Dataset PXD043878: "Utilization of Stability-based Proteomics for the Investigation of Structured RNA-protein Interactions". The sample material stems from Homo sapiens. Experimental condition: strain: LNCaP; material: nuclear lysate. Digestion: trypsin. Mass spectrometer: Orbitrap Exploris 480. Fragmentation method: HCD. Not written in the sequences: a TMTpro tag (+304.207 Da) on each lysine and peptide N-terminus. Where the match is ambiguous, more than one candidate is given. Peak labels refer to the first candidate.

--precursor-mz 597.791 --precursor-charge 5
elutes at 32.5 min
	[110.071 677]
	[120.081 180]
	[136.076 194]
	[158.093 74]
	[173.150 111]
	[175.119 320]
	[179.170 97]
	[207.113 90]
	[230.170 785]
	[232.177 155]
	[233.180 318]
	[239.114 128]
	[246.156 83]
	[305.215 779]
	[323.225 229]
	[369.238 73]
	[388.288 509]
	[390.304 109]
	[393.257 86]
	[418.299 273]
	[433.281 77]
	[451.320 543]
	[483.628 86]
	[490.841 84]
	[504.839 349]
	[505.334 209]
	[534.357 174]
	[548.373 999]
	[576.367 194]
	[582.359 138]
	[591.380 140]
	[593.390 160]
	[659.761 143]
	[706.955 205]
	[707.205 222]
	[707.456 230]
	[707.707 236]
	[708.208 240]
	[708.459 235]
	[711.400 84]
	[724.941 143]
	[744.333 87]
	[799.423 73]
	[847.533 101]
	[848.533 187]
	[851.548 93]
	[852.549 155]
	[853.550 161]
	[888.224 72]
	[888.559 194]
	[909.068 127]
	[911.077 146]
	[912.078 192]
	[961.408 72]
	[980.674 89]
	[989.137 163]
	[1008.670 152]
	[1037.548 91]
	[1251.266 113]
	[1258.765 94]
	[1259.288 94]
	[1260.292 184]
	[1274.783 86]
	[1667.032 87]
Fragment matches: y1 = 451.320 | y2 = 548.373 | y3 = 980.674 | y3^2+ = 490.841 | y10^2+ = 989.137 | y10^3+ = 659.761 | b1 = 418.299 | b2 = 505.334 | b3 = 576.367 | b4 = 1008.670 | b4^2+ = 504.839 | b13-NH3^2+ = 1259.288 | a1 = 390.304 | int SAK = 591.380 | whole tag = 305.215
Match: LSAKPPAKVEAKPK (99%)
Bond coverage: 7 of 13 | Precursor neutral mass: 2983.919 Da | Residues whose order the peaks leave open: P5-A11